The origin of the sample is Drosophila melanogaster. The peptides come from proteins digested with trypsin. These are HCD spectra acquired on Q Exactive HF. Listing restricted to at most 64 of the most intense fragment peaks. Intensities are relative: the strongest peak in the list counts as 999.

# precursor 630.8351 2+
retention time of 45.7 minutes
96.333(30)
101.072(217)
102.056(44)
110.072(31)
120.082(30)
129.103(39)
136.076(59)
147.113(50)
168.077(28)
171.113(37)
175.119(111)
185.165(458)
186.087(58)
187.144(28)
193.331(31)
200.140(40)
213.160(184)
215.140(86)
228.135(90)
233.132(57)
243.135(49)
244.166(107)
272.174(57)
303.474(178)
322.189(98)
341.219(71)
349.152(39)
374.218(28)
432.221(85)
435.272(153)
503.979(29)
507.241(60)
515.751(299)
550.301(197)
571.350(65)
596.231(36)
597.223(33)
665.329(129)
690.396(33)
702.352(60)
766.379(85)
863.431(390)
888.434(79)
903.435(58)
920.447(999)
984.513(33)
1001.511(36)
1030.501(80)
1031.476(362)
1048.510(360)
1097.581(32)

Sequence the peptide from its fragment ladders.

Precursor m/z 630.8351 at 2+ works out to 1259.656 Da neutral mass.

The y ladder begins at 19.018 (water plus a proton) and is read from the C-terminus:
y1 175.119: +156.101 = R
y2 322.189: +147.070 = F
y3 435.272: +113.083 = L/I
y4 550.301: +115.029 = D
y5 665.329: +115.028 = D
y6 766.379: +101.050 = T
y7 863.431: +97.052 = P
y8 920.447: +57.016 = G
y9 1048.510: +128.063 = Q
Whole peptide (MH+) minus the last y ion: 212.15 = a mass that would fit L/I + V

b ions, from the N-terminus, starting at a proton (1.007):
b2 213.160: +212.153 = a mass that would fit L/I + V
b3 341.219: +128.059 = Q

From these steps alone: (212.153 Da)QGPTDDLFR. Any L could be I.

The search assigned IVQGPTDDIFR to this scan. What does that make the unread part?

- IV: calculated 212.152, observed 212.153
Whole peptide: calculated 1259.651 Da, measured 1259.656.

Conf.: 99%
Fragment matches: 101.072 is imm. Q, 120.082 is imm. F, 175.119 is y1, 185.165 is a2, 186.087 is int. QG, 200.140 is int. VQ-CO, 213.160 is b2, 228.135 is int. VQ, 322.189 is y2, 341.219 is b3, 432.221 is y7^2+, 435.272 is y3, 515.751 is y9-H2O^2+, 550.301 is y4, 665.329 is y5, 766.379 is y6, 863.431 is y7, 920.447 is y8, 1030.501 is y9-H2O, 1031.476 is y9-NH3, 1048.510 is y9